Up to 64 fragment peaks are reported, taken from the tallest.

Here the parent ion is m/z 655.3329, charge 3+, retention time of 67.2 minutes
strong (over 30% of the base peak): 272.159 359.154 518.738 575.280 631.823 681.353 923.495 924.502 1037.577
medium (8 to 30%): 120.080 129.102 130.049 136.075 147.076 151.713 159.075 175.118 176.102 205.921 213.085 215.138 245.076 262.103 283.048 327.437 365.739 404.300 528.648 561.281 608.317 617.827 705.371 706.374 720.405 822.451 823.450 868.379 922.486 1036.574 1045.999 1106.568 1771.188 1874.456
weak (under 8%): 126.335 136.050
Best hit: RC[Carbamidomethyl]WDLHPAILVIMPDQ
Conf.: 99%
PTMs: carbamidomethylation on C2
Monoisotopic mass: 1962.9808 Da
Mass error: -2.0 ppm
Intensity explained: 36%
Bond coverage: 9 of 15
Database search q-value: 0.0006
Order not shown by the fragments: R1-C2, W3-H6, P7-A8, I12-M13
What each peak is:
* 147.076 = y1
* 262.103 = y2
* 359.154 = y3
* 159.075 = b2 2+
* 868.379 = b6
* 518.738 = b8 2+
* 575.280 = b9 2+
* 631.823 = b10 2+
* 681.353 = b11 2+
* 130.049 = y1-NH3
* 245.076 = y2-NH3

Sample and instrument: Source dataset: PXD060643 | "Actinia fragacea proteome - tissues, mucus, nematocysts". Sample species: Actinia fragacea. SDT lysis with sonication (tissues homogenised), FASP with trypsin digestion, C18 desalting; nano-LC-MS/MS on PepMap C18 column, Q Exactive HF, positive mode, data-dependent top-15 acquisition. The sample: extract: SDT buffer protein extract, trypsin digest. Protease: trypsin. Spectrometer: Q Exactive HF.